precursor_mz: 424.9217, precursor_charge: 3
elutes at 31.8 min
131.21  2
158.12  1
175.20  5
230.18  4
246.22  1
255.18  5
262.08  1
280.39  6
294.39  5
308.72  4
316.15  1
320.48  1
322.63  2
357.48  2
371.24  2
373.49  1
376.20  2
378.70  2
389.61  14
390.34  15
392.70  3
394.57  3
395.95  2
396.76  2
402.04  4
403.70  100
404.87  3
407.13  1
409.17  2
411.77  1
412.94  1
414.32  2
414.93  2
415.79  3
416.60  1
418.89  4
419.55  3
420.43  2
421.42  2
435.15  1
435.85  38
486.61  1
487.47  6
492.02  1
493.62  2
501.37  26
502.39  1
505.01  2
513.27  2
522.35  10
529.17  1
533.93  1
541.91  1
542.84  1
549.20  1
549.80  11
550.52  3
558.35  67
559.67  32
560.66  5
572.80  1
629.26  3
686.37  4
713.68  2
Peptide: [+229.1629]-K[+229.1629]GPEMPR
Match confidence: near certain, 98%
Molecular formula: C50[13C]8H99N13[15N]2O14S; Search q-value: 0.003; From protein: Serine/threonine-protein kinase LMTK3 (Lmtk3, Q5XJV6); Protein's organism: Mus musculus; Measured neutral mass: 1271.743 Da; Order taken from the database: P3-E4
Ion assignments:
435.85	b4^2+
559.67	a1
501.37	b5^2+
549.80	b6^2+
175.20	y1
294.39	b1^2+
255.18	y2-NH3
686.37	y6
629.26	y5

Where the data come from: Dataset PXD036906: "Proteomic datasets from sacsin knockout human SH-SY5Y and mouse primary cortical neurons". Sample organism: Mus musculus. The proteins had been digested by trypsin. Fragmentation: CID. Fragment tolerance: 0.5 m/z.